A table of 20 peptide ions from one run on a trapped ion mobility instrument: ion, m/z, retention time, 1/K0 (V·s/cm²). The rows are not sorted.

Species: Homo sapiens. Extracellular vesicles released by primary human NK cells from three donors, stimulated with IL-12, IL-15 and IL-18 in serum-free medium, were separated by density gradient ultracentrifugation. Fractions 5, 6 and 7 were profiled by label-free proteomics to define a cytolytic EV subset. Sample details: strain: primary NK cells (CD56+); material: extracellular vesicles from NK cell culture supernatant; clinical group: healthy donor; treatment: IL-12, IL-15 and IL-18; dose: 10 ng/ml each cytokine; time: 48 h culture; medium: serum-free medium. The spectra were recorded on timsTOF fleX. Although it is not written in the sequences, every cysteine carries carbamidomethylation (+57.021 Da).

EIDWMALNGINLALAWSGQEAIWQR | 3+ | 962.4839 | 64.3 min | 1.176
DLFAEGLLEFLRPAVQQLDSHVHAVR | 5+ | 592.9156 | 59.1 min | 0.900
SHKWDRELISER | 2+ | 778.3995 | 10.1 min | 1.042
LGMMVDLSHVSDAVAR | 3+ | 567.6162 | 34.9 min | 0.867
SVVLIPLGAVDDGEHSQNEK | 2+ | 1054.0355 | 32.1 min | 1.274
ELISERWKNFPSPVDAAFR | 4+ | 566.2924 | 35.6 min | 0.900
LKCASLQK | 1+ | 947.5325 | 40.7 min | 1.270
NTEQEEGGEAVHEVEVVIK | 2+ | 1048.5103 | 27.1 min | 1.263
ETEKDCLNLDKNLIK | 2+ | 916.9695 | 19.3 min | 1.211
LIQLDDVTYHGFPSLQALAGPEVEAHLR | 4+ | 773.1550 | 49.0 min | 1.076
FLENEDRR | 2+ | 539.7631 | 8.4 min | 0.899
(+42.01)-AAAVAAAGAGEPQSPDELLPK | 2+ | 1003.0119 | 41.1 min | 1.273
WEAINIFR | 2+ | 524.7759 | 36.2 min | 0.866
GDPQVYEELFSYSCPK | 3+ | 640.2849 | 39.0 min | 0.872
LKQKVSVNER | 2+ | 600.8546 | 31.3 min | 0.941
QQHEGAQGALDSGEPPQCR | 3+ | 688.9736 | 9.8 min | 0.877
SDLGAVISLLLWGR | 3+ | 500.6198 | 64.6 min | 0.855
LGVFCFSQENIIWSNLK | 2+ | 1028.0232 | 53.9 min | 1.230
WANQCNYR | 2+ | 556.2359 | 9.3 min | 0.861
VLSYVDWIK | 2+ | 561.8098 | 36.0 min | 0.899